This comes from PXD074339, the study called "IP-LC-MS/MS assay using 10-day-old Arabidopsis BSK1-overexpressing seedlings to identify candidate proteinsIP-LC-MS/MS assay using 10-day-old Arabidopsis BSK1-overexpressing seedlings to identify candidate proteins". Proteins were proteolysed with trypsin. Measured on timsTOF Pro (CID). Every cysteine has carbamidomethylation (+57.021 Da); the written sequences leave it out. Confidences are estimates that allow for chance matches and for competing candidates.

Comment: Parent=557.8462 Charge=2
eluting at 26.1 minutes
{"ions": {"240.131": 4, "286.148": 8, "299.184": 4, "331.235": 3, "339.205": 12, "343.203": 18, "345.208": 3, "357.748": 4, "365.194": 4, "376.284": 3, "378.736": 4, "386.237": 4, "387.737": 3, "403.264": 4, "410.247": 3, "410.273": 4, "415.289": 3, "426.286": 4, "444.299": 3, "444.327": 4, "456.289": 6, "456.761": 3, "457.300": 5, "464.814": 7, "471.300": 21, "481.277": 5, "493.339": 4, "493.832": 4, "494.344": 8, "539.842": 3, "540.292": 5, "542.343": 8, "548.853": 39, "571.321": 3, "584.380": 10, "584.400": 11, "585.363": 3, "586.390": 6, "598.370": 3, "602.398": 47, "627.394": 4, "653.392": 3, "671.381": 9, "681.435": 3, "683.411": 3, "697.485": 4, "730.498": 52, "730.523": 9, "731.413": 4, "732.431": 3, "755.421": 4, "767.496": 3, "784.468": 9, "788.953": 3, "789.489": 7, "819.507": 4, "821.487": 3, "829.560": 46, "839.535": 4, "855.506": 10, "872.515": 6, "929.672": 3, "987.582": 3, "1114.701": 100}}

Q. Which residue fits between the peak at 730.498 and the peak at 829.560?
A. The gap is 99.062, which matches valine (V), residue mass 99.068.

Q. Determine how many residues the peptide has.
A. Length: 11 residues.

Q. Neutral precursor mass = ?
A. 1113.678 Da [(m/z − 1.00728) × 2].

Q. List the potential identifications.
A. EGVVKGTLALK (confident)

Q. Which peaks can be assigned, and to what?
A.
- 1114.701: prec
- 730.498: y7
- 602.398: y6
- 829.560: y8
- 548.853: prec-H2O(2+)
- 343.203: int. GTLA
- 855.506: b9
- 584.380: y6-H2O
- 784.468: b8
- 671.381: b7
- 286.148: b3
- 464.814: y9(2+)
- 444.327: y4
- 415.289: y8(2+)
- 585.363: y6-NH3
- 331.235: y3

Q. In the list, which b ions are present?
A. b3, b7, b8 and b9.

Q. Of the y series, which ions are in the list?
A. y3, y4, y6, y7, y8 and y9.

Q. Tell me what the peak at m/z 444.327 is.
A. The identity of the m/z 444.327 peak is y4: the last 4 residues (LALK), charge 1+.

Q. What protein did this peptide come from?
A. Beta carbonic anhydrase 2, chloroplastic (BCA2, P42737), residues 295 to 305; the same sequence is also encoded elsewhere (other genes: 5).